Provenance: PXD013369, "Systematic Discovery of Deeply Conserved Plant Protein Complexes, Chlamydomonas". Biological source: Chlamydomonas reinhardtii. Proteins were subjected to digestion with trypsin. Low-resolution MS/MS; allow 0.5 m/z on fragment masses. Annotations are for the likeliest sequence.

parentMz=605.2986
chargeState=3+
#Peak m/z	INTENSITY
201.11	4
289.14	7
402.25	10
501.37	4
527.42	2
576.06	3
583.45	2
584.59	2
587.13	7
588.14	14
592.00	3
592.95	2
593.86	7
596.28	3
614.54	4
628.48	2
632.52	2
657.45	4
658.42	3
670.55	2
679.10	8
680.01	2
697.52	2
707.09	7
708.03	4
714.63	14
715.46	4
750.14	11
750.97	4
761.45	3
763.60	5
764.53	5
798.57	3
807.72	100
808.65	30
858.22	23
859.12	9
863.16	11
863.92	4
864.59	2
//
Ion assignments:
289.14  y3 +GGR
402.25  y4 +L
501.37  y5 +V
632.52  y6 +M
761.45  y7 +E
628.48  y11++
679.10  y12++ +T
714.63  y13++ +A
750.14  y14++ +A
807.72  y15++ +D
858.22  y16++ +T
201.11  b2 +VT
527.42  b10++
592.00  b11++ +E
657.45  b12++ +M
763.60  b14++ +VL
Possible identities:
- VTDAATMEIVEMVLGGR + a sodium ion in place of a proton (+21.982 Da) (site open), high, 90%
Organism: Chlamydomonas reinhardtii; Neutral mass: 1812.874 Da